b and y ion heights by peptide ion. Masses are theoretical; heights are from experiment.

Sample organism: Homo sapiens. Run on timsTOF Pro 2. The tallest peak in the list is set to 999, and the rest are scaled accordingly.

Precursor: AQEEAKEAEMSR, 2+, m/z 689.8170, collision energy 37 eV
329.15 846 = b3
458.19 347 = b4
522.23 489 = y4
529.23 999 = b5
593.27 459 = y5
657.32 764 = b6
722.31 459 = y6
786.36 714 = b7
850.41 703 = y7
857.40 560 = b8
921.45 469 = y8
1050.49 398 = y9
1179.53 510 = y10

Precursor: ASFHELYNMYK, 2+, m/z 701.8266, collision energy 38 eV
310.18 754 = y2
441.22 374 = y3
443.20 527 = b4
555.26 306 = y4
572.25 558 = b5
685.33 999 = b6
718.32 919 = y5
831.41 319 = y6
848.39 251 = b7
960.45 423 = y7
962.44 656 = b8
1093.48 429 = b9
1097.51 325 = y8
1244.58 61 = y9
1256.54 116 = b10

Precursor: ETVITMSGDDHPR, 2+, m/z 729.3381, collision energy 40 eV
231.10 829 = b2
272.17 702 = y2
330.17 527 = b3
409.23 757 = y3
443.25 236 = b4
524.26 490 = y4
544.30 460 = b5
639.28 303 = y5
675.34 339 = b6
696.31 424 = y6
783.34 448 = y7
819.39 254 = b8
914.38 708 = y8
1015.43 999 = y9
1128.51 297 = y10
1227.58 430 = y11
1328.63 388 = y12

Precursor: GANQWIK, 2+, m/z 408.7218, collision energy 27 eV
243.11 523 = b3
260.20 628 = y2
371.17 371 = b4
446.28 711 = y3
557.25 492 = b5
574.33 392 = y4
670.33 330 = b6
688.38 999 = y5

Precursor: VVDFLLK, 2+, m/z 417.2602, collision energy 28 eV
260.20 988 = y2
373.28 999 = y3
520.35 247 = y4
635.38 988 = y5
734.44 606 = y6

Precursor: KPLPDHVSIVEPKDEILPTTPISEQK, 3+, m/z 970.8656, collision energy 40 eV
701.38 611 = y6
802.43 708 = y7
956.03 624 = b17²⁺
1000.53 999 = y9
1086.63 486 = b10
1113.61 638 = y10
1215.67 250 = b11

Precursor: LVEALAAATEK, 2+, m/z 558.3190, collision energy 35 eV
377.20 405 = y3
413.24 288 = b4
448.24 252 = y4
519.28 234 = y5
590.31 625 = y6
703.40 216 = y7
774.44 338 = y8
903.48 999 = y9
1002.55 369 = y10

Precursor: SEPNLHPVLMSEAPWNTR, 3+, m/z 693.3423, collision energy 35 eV
217.08 125 = b2
337.17 619 = y5²⁺
372.69 577 = y6²⁺
390.21 143 = y3
559.79 357 = b10²⁺
576.29 190 = y4
603.30 392 = b11²⁺
673.34 999 = y5
678.32 404 = b6
700.85 820 = y12²⁺
744.38 333 = y6
825.92 577 = y14²⁺
873.42 280 = y7
874.44 315 = b8
931.47 399 = y16²⁺
960.45 202 = y8
987.53 166 = b9
1091.49 238 = y9
1118.57 399 = b10
1205.60 119 = b11
1334.64 345 = b12
1400.70 244 = y12
1405.68 119 = b13

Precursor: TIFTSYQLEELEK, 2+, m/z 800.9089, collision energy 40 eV
362.21 643 = b3
389.24 896 = y3
463.26 999 = b4
518.28 861 = y4
760.41 562 = y6
888.47 539 = y7
1051.53 712 = y8
1083.54 103 = b9
1138.56 448 = y9
1239.61 655 = y10

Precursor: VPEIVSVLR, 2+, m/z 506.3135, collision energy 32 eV
288.20 432 = y2
326.17 230 = b3
387.27 238 = y3
439.26 242 = b4
474.30 480 = y4
573.37 999 = y5
686.46 369 = y6
815.50 630 = y7
912.55 71 = y8

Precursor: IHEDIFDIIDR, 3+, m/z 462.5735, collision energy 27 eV
380.19 948 = b3
403.23 538 = y3
495.22 802 = b4
516.31 709 = y4
608.30 794 = b5
631.34 999 = y5
755.37 819 = b6
778.41 563 = y6
870.40 700 = b7
983.48 538 = b8